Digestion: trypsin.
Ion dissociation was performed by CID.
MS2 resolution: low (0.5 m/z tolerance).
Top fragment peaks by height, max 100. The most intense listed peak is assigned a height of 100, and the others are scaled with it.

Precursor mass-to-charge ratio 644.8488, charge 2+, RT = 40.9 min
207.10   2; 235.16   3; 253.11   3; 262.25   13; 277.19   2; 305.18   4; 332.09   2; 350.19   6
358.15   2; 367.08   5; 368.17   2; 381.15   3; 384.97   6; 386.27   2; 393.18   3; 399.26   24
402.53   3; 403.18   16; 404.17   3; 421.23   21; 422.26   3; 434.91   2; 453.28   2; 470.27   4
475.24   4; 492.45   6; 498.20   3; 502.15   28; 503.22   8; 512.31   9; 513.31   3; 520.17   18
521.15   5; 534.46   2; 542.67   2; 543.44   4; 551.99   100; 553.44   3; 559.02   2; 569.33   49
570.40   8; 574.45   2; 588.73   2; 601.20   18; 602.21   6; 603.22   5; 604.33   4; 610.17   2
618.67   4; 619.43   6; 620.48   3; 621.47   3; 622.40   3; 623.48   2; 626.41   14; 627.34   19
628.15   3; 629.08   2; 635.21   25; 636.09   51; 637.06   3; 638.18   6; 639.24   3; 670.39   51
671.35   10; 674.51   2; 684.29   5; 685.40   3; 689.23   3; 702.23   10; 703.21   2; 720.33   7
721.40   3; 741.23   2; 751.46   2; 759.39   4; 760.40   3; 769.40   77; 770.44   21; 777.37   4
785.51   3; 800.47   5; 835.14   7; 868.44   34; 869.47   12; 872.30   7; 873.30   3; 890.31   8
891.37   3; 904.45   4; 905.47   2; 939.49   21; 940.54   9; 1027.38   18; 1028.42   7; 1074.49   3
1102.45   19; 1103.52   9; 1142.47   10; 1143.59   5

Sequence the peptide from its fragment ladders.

Precursor neutral mass is 1287.683 Da (m/z 644.8488, charge state 2+).

y series | from C-terminus | start H2O + H+ (19.018):
y2 262.25: +243.23 = possibly D + K/Q, or E + N, or G + W, or R + S (order not shown)
y3 399.26: +137.01 = H
y4 512.31: +113.05 = L/I
y5 569.33: +57.02 = G
y6 670.39: +101.06 = T
y7 769.40: +99.01 = V
y8 868.44: +99.04 = V
y9 939.49: +71.05 = A
y10 1102.45: +162.96 = Y
Going from the last y ion to the whole peptide (MH+): 186.24 = possibly W, or A + D, or E + G, or S + V (order not shown)

b fragments, read from the N-terminus, starting with one proton (1.007):
b(n) 350.19: +349.18 = possibly W + Y (order not shown)
b(n) 421.23: +71.04 = A
b(n) 520.17: +98.94 = V
b(n) 619.43: +99.26 = V
b(n) 720.33: +100.90 = T
b(n) 777.37: +57.04 = G
b(n) 1027.38: +250.01 = possibly C + F, or C + M(+15.99), or H + L/I, or S + Y (order not shown)
b(n) 1142.47: +115.09 = D
Gap from the last b ion to MH+ - H2O: 128.21 = K/Q

Reading, N- to C-terminus: [186.24]YAVVTGLHD(K/Q) (unresolved stretches are given as masses). L = Leu or Ile.

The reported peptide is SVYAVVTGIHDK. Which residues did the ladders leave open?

The gap of 186.24 is SV, calculated 186.100.
Total: 1287.682 Da calculated, 1287.683 Da from the precursor.

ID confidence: 0.99
Assignments: 262.25 [y2]; 399.26 [y3]; 512.31 [y4]; 569.33 [y5]; 670.39 [y6]; 769.40 [y7]; 868.44 [y8]; 939.49 [y9]; 1102.45 [y10]; 551.99 [y10++]; 350.19 [b3]; 421.23 [b4]; 520.17 [b5]; 619.43 [b6]; 720.33 [b7]; 777.37 [b8]; 1027.38 [b10]; 1142.47 [b11]; 381.15 [y3-H2O]; 751.46 [y7-H2O]; 332.09 [b3-H2O]; 403.18 [b4-H2O]; 502.15 [b5-H2O]; 702.23 [b7-H2O]; 759.39 [b8-H2O]; 393.18 [a4]; 601.20 [b6-H2O or y11++]; 636.09 [prec-H2O++]; 404.17 [b4-H2O isotope]; 422.26 [b4 isotope]; 503.22 [b5-H2O isotope]; 513.31 [y4 isotope]; 521.15 [b5 isotope]; 570.40 [y5 isotope]; 620.48 [b6 isotope]; 671.35 [y6 isotope]; 703.21 [b7-H2O isotope]; 721.40 [b7 isotope]; 770.44 [y7 isotope]; 869.47 [y8 isotope]; 940.54 [y9 isotope]; 1028.42 [b10 isotope]; 1103.52 [y10 isotope]; 1143.59 [b11 isotope]